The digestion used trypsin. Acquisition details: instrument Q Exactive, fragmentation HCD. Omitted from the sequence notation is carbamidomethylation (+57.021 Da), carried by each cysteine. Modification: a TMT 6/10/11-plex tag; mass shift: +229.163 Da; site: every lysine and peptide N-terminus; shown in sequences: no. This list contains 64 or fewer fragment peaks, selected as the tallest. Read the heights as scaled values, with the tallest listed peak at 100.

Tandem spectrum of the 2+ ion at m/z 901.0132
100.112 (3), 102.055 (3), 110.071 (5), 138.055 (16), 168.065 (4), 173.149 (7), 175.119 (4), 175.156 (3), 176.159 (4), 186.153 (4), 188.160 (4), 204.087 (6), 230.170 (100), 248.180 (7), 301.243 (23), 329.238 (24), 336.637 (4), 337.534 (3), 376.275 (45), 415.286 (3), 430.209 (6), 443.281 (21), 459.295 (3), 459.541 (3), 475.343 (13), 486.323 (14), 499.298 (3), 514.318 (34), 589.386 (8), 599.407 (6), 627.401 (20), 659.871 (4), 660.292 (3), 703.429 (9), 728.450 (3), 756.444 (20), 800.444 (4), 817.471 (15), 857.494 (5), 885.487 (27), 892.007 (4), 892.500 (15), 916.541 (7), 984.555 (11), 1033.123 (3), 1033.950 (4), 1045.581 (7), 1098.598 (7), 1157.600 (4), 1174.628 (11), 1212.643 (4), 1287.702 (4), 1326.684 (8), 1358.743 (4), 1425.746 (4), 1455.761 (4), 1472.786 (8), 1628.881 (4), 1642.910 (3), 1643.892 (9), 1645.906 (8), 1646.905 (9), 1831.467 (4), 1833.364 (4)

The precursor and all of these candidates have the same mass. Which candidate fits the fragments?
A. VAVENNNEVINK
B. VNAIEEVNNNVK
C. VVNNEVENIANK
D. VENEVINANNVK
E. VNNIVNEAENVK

B

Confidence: 99%
Assignments:
230.170 → whole tag
376.275 → y1
514.318 → b3
885.487 → b6
329.238 → b1
301.243 → a1
443.281 → b2
756.444 → b5
627.401 → b4
817.471 → y5
892.500 → prec-NH3++
486.323 → a3
475.343 → y2
984.555 → b7
1174.628 → y8
703.429 → y4
1472.786 → y11
1326.684 → b10
589.386 → y3
1045.581 → y7
916.541 → y6
1098.598 → b8
599.407 → a4
857.494 → a6
1287.702 → y9
1425.746 → b11
892.007 → prec-H2O++
1358.743 → y10
1212.643 → b9
1455.761 → y11-NH3
800.444 → y5-NH3
1157.600 → y8-NH3
728.450 → a5
102.055 → Imm-E
415.286 → a2